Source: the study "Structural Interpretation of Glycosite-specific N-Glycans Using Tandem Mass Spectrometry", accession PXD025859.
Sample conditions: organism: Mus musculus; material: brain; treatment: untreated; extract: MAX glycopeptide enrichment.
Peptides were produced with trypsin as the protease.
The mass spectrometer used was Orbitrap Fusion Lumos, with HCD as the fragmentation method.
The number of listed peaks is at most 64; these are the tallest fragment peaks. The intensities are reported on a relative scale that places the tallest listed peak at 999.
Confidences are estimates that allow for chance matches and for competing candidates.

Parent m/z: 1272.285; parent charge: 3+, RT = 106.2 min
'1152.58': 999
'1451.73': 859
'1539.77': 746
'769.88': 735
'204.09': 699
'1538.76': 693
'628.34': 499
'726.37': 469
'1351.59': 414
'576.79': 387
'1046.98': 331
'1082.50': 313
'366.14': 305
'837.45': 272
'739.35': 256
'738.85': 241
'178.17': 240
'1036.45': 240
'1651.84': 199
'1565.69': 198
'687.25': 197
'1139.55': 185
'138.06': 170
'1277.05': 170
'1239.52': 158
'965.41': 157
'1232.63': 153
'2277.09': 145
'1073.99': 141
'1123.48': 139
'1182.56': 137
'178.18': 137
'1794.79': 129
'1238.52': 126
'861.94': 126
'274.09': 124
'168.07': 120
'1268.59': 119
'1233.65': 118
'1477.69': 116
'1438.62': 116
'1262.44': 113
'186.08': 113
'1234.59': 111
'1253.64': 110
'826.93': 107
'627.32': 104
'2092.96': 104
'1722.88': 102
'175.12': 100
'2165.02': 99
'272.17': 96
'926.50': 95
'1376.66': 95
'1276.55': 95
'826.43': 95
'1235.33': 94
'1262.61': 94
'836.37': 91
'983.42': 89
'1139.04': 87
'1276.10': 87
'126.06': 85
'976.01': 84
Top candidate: TLYEEAEEASDISQQVANLAISPTTPGPSWPGDALR as its M+1 isotope
Chance of being right: 90%
Competing matches: none found
Modified residues: none; Molecular formula: C166H257N43O60; Calculated monoisotopic mass: 3812.8381 Da; Share of listed intensity explained: 54%; Residues the ladder does not order: T1-E7, Q14-L19, P23-T24, P26-W30, P31-L35
Peak labels: 175.12 y1 | 576.79 y11²⁺ | 627.32 y12²⁺ | 628.34 y6 | 726.37 y14²⁺ | 769.88 y15²⁺ | 826.43 y16²⁺ | 826.93 y16²⁺+i | 836.37 b7 | 861.94 y17²⁺ | 965.41 b8 | 1036.45 b9 | 1123.48 b10 | 1152.58 y11 | 1238.52 b11 | 1239.52 b11+i | 1253.64 y12 | 1351.59 b12 | 1438.62 b13 | 1451.73 y14 | 1538.76 y15 | 1539.77 y15+i | 1651.84 y16 | 1722.88 y17